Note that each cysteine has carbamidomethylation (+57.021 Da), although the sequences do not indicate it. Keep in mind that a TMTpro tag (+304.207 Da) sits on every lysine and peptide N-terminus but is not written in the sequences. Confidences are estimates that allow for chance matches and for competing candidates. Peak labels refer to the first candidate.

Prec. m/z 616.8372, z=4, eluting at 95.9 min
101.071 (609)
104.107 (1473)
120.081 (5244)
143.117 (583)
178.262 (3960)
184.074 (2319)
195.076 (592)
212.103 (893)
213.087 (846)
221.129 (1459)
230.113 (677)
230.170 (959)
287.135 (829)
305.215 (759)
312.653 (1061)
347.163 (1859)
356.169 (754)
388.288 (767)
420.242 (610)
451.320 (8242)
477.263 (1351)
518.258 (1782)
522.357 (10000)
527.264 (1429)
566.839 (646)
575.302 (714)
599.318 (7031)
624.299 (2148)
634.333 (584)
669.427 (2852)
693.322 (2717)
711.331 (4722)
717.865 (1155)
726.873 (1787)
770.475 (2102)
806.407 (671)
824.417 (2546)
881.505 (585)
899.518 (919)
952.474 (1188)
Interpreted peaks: {"451.320": "y_1 +K", "522.357": "y_2 +A", "669.427": "y_3 +F", "770.475": "y_4 +T", "899.518": "y_5 +E", "420.242": "b_1 +D", "477.263": "b_2 +G", "624.299": "b_3 +M[Oxidation]", "711.331": "b_4 +S", "824.417": "b_5 +L", "952.474": "b_6 +Q", "881.505": "y_5-H2O", "693.322": "b_4-H2O", "806.407": "b_5-H2O", "212.103": "internal QT-H2O", "230.113": "internal QT", "287.135": "internal TQG", "101.071": "Imm-Q", "120.081": "Imm-F", "305.215": "whole tag"}
ID: DGM[Oxidation]SLQTLTQGLETFAK (near certain)
Molecular formula: C95[13C]14H180N22[15N]4O35S
Calculated mass: 2463.3176 Da
Precursor error: +0.8 ppm
Matched intensity: 61%
Bond coverage: 11 of 16
Order not fixed by the main ion series: T7-L12

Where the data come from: In terms of species, the sample is from Mus musculus. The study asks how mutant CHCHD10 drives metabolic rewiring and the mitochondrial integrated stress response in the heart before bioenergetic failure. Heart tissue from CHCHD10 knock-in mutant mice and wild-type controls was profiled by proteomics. Sample details: material: heart. The peptides come from proteins digested with trypsin. Instrument: Orbitrap Fusion Lumos (fragmentation by HCD).